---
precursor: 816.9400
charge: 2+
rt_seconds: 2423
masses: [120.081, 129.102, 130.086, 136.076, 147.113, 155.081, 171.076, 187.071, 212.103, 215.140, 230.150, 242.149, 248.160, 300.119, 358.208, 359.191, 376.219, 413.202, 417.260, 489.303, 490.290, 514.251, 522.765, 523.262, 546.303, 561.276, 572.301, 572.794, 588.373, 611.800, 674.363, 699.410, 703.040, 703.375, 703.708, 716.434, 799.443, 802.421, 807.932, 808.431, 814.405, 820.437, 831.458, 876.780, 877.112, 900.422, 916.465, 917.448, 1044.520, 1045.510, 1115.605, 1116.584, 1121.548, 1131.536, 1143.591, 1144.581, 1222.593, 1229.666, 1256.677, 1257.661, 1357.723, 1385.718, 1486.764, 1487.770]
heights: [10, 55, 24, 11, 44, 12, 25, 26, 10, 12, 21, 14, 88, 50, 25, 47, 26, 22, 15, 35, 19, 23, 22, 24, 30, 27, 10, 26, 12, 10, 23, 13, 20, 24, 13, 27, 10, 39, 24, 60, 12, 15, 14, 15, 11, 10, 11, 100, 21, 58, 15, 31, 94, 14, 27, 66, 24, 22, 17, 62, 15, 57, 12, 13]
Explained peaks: [(147.113, "y1"), (248.160, "y2"), (490.290, "y4"), (831.458, "y7"), (417.260, "b3"), (546.303, "b4"), (674.363, "b5"), (802.421, "b6"), (916.465, "b7"), (1044.520, "b8"), (522.765, "b8 2+"), (1143.591, "b9"), (572.301, "b9 2+"), (1256.677, "b10"), (1385.718, "b11"), (1486.764, "b12"), (129.102, "y1-H2O"), (130.086, "y1-NH3"), (230.150, "y2-H2O"), (359.191, "y3-H2O"), (699.410, "y6-H2O"), (514.251, "b8-NH3 2+"), (1357.723, "a11"), (807.932, "p-H2O 2+"), (808.431, "p-NH3 2+"), (120.081, "imm. F"), (1487.770, "b12 isotope")]
ID: RFLEQQNQVLETK (prob. 99%)
Mass error: +1.4 ppm
Intensity explained: 43%
Cleavages seen: 10 of 12
Cleavage: one end was not made by the enzyme
Stretches of unproven order: R1-L3

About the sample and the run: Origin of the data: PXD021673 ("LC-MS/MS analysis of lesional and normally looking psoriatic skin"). The origin of the sample is Homo sapiens. Recorded for this sample: material: healthy skin; clinical group: healthy volunteer. Proteolytic enzyme: trypsin. MS instrument: Q Exactive | fragmentation: HCD.